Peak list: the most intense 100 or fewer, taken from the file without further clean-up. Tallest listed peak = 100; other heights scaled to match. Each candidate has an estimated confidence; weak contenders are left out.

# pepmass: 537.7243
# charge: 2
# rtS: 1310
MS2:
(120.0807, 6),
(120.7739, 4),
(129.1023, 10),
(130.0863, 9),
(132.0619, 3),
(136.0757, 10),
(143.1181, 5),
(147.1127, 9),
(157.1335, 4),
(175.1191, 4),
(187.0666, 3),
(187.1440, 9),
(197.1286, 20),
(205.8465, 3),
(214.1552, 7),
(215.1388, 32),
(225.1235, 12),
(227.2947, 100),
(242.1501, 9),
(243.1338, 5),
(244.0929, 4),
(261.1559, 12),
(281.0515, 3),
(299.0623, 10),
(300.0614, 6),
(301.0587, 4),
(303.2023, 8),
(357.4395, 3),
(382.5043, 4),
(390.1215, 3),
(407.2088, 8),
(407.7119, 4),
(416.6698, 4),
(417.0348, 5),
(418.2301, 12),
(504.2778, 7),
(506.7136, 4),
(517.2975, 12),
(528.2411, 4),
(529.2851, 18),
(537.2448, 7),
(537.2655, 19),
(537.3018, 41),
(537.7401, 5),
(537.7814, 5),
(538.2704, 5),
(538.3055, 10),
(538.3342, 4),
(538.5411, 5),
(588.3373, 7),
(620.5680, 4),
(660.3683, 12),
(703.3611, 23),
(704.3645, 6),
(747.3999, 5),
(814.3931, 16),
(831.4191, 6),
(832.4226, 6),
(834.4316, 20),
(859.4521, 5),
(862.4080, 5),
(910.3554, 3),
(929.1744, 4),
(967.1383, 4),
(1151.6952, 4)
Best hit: KMFC(cam)DMDK
Match probability: 80%
Other contenders: none
Matched peaks: 120.0807 immonium F; 129.1023 y1-H2O; 130.0863 y1-NH3; 147.1127 y1; 407.2088 b3
Another precursor seems to contribute: QLSSGVSEIR/2 at m/z 538.29, with 175.1191 y1; 242.1501 b2; 504.2778 y4; 660.3683 y6; 747.3999 y7; 834.4316 y8

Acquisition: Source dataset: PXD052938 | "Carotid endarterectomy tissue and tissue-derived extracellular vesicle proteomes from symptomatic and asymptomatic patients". The sample was sourced from Homo sapiens. Tissue was pulverised and extracted in RIPA buffer. EVs were isolated by collagenase digestion, size exclusion chromatography and density gradient ultracentrifugation. Digestion used the PreOmics iST kit (Lys-C/trypsin). Label-free LC-MS/MS was run on an Orbitrap Exploris 480. The digest was prepared with trypsin. Acquired on Orbitrap Exploris 480 with HCD.